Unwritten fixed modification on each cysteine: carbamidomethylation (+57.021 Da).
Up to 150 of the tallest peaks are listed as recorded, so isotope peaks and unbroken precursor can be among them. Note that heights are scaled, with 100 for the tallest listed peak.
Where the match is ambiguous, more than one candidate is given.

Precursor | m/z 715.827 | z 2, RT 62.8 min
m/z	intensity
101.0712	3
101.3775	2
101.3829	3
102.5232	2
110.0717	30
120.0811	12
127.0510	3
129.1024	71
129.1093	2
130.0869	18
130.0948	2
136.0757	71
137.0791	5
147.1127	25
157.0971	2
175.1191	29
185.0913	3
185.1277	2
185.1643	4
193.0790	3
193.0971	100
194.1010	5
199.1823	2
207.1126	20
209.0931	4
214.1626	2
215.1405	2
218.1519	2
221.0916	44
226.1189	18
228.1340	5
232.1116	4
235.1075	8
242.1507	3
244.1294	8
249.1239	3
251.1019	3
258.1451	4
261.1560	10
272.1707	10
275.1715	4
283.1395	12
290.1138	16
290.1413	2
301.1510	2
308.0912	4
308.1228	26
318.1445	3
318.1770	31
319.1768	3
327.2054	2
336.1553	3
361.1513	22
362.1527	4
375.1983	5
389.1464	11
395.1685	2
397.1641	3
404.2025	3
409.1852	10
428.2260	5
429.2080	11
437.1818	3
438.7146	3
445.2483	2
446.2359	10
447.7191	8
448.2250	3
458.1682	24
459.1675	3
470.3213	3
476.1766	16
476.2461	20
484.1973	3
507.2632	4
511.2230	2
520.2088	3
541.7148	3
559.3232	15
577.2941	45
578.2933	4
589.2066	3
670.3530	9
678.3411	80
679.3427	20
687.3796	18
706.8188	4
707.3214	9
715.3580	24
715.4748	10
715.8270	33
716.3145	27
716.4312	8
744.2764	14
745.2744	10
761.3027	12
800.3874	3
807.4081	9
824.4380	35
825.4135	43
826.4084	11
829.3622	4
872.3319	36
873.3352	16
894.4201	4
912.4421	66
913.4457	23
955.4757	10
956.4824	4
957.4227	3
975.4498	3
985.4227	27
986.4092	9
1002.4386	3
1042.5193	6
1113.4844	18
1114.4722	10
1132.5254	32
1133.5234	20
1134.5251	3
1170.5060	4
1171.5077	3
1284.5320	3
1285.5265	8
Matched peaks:
- 147.1127: y1 +K
- 261.1560: y2 +N
- 318.1770: y3 +G
- 446.2359: y4 +Q
- 559.3232: y5 +L
- 687.3796: y6 +Q
- 824.4380: y7 +H
- 955.4757: y8 +M
- 1042.5193: y9 +S
- 389.1464: b4
- 476.1766: b5 +S
- 744.2764: b7 +MH
- 872.3319: b8 +Q
- 985.4227: b9 +L
- 1113.4844: b10 +Q
- 1170.5060: b11 +G
- 1284.5320: b12 +N
- 129.1024: y1-H2O
- 130.0869: y1-NH3
- 244.1294: y2-NH3
- 301.1510: y3-NH3
- 428.2260: y4-H2O
- 429.2080: y4-NH3
- 670.3530: y6-NH3
- 807.4081: y7-NH3
- 458.1682: b5-H2O
- 589.2066: b6-H2O
- 361.1513: a4
- 957.4227: a9
- 706.8188: precursor-H2O^2
- 707.3214: precursor-NH3^2
- 715.8270: precursor^2
- 290.1138: internal GYS-H2O
- 308.1228: internal GYS
- 397.1641: internal MHQ
- 484.1973: internal SMHQ
- 101.0712: Q immonium
- 110.0717: H immonium
- 136.0757: Y immonium
- 137.0791: Y immonium M+1
- 362.1527: a4 M+1
- 459.1675: b5-H2O M+1
- 745.2744: b7 M+1
- 873.3352: b8 M+1
- 956.4824: y8 M+1
- 1171.5077: b11 M+1
Match: [-17.0265]-QGGYSMHQLQGNK
Assignment confidence: 0.99
Other possibilities: nothing close
PTMs: cyclisation to pyroglutamate on the N-terminus | Calculated monoisotopic mass: 1429.6408 Da | From protein: Arf-GAP with SH3 domain, ANK repeat and PH domain-containing protein 1 (Asap1, Q9QWY8) | Protein's organism: Mus musculus | Precursor neutral mass: 1429.639 Da | Order not fixed by the main ion series: Q1-Y4

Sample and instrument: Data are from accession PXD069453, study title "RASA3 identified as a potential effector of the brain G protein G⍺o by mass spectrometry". The sample material stems from Mus musculus. Peptides were generated by digestion with trypsin. The fragmentation method was HCD, and the measurements were made on Q Exactive Plus.